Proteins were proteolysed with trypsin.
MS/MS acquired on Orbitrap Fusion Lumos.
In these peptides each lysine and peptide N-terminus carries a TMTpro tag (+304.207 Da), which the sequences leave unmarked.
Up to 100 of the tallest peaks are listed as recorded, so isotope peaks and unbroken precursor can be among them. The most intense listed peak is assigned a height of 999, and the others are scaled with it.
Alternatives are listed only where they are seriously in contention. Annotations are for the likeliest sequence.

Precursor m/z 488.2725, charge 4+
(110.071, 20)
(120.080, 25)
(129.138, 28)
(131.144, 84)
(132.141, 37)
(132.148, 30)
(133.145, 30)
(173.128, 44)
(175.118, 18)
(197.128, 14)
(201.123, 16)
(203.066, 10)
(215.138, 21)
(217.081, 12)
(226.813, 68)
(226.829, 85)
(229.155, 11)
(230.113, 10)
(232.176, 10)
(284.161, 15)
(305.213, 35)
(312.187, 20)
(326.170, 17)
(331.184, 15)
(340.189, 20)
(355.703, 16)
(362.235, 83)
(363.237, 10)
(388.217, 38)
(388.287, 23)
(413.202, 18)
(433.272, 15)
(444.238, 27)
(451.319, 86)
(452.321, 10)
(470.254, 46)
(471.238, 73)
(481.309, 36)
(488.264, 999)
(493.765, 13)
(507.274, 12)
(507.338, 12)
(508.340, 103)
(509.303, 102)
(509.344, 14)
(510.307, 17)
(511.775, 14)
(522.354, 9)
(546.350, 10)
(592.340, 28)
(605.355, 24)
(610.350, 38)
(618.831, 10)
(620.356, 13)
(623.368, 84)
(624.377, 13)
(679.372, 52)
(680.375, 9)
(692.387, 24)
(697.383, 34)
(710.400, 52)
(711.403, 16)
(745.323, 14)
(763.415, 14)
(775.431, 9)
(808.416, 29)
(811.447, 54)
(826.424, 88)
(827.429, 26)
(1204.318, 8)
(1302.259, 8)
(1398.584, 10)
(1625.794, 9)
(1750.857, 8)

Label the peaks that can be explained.
451.319 is y1 | 508.340 is y2 | 623.368 is y3 | 312.187 is y3²⁺ | 710.400 is y4 | 355.703 is y4²⁺ | 811.447 is y5 | 362.235 is b1 | 509.303 is b2 | 610.350 is b3 | 697.383 is b4 | 826.424 is b5 | 605.355 is y3-H2O | 692.387 is y4-H2O | 618.831 is y9-NH3²⁺ | 592.340 is b3-H2O | 679.372 is b4-H2O | 808.416 is b5-H2O | 481.309 is a2 | 173.128 is int(TV-CO) | 197.128 is int(IT-H2O) | 201.123 is int(TV) | 203.066 is int(SN(+0.98)) | 215.138 is int(IT) | 217.081 is int(SE) | 120.080 is F immonium | 305.213 is tag ion | 129.138 is reporter ion | 131.144 is reporter ion | 132.141 is reporter ion | 132.148 is reporter ion | 133.145 is reporter ion | 363.237 is b1+i | 452.321 is y1+i | 509.344 is y2+i | 510.307 is b2+i | 624.377 is y3+i | 680.375 is b4-H2O+i | 711.403 is y4+i | 827.429 is b5+i

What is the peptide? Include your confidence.
GFTSEITVTSN(+0.98)GK
Estimated confidence: secure